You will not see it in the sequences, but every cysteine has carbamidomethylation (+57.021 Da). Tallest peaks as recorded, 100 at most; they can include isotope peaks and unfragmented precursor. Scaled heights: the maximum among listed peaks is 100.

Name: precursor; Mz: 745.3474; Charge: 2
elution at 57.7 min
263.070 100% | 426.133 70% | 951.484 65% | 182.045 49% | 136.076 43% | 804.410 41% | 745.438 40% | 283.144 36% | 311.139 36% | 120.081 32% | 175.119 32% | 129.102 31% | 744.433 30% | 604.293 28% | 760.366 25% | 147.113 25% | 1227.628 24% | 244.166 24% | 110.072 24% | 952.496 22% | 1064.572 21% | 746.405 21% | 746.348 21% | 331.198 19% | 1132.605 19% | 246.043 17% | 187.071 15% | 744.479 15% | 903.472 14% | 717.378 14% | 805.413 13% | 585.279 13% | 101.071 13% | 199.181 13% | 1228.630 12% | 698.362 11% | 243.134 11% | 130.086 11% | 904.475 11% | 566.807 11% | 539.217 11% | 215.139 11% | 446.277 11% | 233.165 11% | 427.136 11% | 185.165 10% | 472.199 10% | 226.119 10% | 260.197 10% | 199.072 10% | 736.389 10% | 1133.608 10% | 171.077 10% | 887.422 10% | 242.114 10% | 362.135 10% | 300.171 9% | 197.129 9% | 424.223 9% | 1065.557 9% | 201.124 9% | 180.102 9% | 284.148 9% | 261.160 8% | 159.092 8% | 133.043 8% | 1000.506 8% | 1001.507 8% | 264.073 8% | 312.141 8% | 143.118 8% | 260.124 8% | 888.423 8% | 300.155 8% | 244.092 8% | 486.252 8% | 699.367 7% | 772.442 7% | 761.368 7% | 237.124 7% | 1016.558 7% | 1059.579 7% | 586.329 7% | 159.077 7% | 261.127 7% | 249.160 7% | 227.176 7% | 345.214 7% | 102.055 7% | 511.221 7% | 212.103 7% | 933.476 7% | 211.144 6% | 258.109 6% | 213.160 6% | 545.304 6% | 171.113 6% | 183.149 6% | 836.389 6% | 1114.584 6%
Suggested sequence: DM[Oxidation]YLFSLGSESPK
Estimated probability: 0.99
Theoretical neutral mass: 1488.6806 Da | Error: -0.3 ppm | Cleavages seen: 9 of 12 | From protein: WD repeat- and FYVE domain-containing protein 4 (Wdfy4, E9Q2M9) | Species: Mus musculus | Observed mass: 1488.680 Da | Stretches of unproven order: D1-M2, G8-E10
Matched peaks: 102.055 is Imm-E, 120.081 is Imm-F, 129.102 is y(1)-H2O, 130.086 is y(1)-NH3, 136.076 is Imm-Y, 147.113 is y(1), 199.072 is b(2)-CH4SO, 244.166 is y(2), 263.070 is b(2), 264.073 is b(2) isotope, 331.198 is y(3), 362.135 is b(3)-CH4SO, 424.223 is int YLF, 426.133 is b(3), 427.136 is b(3) isotope, 511.221 is a(4), 539.217 is b(4), 604.293 is y(6), 717.378 is y(7), 804.410 is y(8), 805.413 is y(8) isotope, 933.476 is y(9)-H2O, 951.484 is y(9), 952.496 is y(9) isotope, 1064.572 is y(10), 1227.628 is y(11), 1228.630 is y(11) isotope

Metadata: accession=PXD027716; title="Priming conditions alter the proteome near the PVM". The analysed material came from Mus musculus. The study maps proteins near the Toxoplasma gondii parasitophorous vacuole membrane in infected mouse bone marrow-derived dendritic cells primed in different ways (unprimed, Pam3CSK4, IFN gamma, IFN gamma plus Pam3CSK4). Vacuole membrane regions or GBP2-positive vacuole regions were photo-biotinylated by AutoSTOMP, enriched and identified by label-free proteomics. Only one run is deposited here. Sample conditions: strain: T. gondii ME49 expressing GFP and luciferase; material: bone marrow-derived dendritic cells; treatment: Toxoplasma gondii infection; time: 2 h post-infection. Protein digestion was performed with trypsin. The fragmentation method was HCD, and the measurements were made on Q Exactive HF.